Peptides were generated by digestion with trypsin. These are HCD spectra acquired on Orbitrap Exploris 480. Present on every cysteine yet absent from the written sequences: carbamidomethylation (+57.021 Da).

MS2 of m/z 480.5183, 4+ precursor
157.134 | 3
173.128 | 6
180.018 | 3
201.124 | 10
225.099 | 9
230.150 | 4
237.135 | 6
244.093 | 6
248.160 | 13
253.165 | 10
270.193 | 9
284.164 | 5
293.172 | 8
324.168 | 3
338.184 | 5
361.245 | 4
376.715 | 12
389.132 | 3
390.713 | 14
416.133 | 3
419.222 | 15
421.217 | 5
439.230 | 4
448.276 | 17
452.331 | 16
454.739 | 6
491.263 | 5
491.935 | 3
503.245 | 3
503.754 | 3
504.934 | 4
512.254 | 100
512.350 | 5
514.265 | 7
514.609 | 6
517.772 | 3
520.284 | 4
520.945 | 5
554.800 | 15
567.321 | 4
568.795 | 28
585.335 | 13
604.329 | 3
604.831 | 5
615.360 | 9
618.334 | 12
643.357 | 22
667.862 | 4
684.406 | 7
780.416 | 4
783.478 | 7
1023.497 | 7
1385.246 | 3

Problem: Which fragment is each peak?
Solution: 248.160 y2 +TK | 361.245 y3 +L | 448.276 y4 +S | 585.335 y5 +H | 293.172 y5(2+) | 684.406 y6 +V | 783.478 y7 +V | 270.193 b2 +LR | 643.357 b5 +PFE | 780.416 b6 +H | 390.713 b6(2+) | 419.222 b7(2+) +G | 454.739 b8(2+) +A | 1023.497 b9 +D | 512.254 b9(2+) | 568.795 b10(2+) +I | 618.334 b11(2+) +V | 667.862 b12(2+) +V | 491.263 b13(3+) +H | 520.284 b14(3+) +S | 230.150 y2-H2O | 567.321 y5-H2O | 284.164 y5-H2O(2+) | 253.165 b2-NH3 | 503.245 b9-H2O(2+) | 615.360 a5 | 173.128 int SL-CO | 201.124 int SL | 225.099 int HS | 237.135 int VH | 244.093 int GAD | 324.168 int VHS | 338.184 int HSL | 439.230 int HSLT

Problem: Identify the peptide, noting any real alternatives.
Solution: LRPFEHGADIVVHSLTK (confident, 99%)